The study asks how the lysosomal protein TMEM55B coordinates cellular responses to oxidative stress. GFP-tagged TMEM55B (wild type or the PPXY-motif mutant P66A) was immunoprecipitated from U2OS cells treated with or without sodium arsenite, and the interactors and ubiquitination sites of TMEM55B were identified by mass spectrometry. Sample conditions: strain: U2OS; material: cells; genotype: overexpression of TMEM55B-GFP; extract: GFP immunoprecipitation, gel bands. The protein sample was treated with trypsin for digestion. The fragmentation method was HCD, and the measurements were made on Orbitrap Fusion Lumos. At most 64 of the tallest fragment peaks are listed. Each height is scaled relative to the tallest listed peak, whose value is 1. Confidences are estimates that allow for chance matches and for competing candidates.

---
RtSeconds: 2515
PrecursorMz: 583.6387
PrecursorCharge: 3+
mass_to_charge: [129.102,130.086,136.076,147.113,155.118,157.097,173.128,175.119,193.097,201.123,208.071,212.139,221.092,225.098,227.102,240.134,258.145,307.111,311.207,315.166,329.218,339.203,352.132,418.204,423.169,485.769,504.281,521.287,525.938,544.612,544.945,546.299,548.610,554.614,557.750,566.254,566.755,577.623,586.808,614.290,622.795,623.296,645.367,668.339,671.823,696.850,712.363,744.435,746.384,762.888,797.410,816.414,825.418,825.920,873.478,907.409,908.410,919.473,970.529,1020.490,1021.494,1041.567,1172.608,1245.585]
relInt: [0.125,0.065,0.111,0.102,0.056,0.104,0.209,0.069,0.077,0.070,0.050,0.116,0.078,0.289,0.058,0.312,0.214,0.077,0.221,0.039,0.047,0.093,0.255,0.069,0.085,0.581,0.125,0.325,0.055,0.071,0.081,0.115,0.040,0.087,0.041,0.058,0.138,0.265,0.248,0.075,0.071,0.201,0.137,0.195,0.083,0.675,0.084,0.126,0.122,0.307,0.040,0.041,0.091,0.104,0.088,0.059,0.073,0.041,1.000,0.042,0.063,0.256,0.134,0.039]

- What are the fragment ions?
  y8 (970.53), y12²⁺ (696.85), y8²⁺ (485.77), y9²⁺ (521.29), b3-H2O (240.13), y9 (1041.57), int(GYM) (352.13), y10²⁺ (586.81), b3 (258.15), int(TV-CO) (173.13), y11²⁺ (668.34), y5 (645.37), y10 (1172.61), y6 (744.44), a2 (129.10), y13²⁺ (746.38), y4 (546.30), immonium Y (136.08), y15²⁺ isotope (825.92), b2 (157.10), b4-H2O (339.20), y15²⁺ (825.42), y7 (873.48), int(GYMA) (423.17), int(GY) (221.09), int(GY-CO) (193.10), int(TV) (201.12), y3 (418.20), y1 (175.12), int(PE) (227.10), y15-H2O²⁺ (816.41), int(GTVG) (315.17)

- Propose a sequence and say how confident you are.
  VGTVGYMAPEVVKNER, 99%

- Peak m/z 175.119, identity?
  Peak m/z 175.119 -> y1: the last residue (R), charge 1+.

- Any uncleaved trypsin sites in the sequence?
  The peptide has 1, after K13.

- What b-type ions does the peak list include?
  b2 and b3.